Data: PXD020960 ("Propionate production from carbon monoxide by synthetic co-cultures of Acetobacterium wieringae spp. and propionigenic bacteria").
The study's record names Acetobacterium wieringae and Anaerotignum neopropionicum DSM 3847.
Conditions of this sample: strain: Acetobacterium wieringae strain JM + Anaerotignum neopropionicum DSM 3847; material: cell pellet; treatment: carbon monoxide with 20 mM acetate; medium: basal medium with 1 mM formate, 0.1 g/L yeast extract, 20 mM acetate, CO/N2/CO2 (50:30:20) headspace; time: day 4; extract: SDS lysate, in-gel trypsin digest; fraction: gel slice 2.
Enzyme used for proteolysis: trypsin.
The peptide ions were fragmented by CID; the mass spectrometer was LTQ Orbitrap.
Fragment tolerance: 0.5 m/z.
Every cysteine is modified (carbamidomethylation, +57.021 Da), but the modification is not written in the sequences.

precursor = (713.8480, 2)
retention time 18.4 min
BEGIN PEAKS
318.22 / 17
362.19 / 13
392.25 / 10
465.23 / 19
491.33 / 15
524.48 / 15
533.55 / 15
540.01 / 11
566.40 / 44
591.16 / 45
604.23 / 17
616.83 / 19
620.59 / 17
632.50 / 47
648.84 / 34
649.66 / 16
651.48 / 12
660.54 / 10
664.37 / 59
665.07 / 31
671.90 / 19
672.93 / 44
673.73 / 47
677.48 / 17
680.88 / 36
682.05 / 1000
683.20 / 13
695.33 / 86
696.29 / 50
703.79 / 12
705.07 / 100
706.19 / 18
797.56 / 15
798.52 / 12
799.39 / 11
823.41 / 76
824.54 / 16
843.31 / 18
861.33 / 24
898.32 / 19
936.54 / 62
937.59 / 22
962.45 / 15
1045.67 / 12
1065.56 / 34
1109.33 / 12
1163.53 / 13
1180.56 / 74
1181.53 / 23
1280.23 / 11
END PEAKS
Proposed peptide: VM[+15.9949]DELKETFGNK
Confidence: 99%
Modifications: oxidation on M2
Monoisotopic mass: 1425.6810 Da
Intensity explained: 29%
Neutral mass: 1425.681 Da
Explained peaks:
p-H2O^2	705.07
y6	695.33
y7	823.41
y10	1180.56
y8	936.54
y11^2	664.37
y6 13C	696.29
y5	566.40
y9	1065.56
b7	861.33
y10 13C	1181.53
y8 13C	937.59
y7 13C	824.54
b8	962.45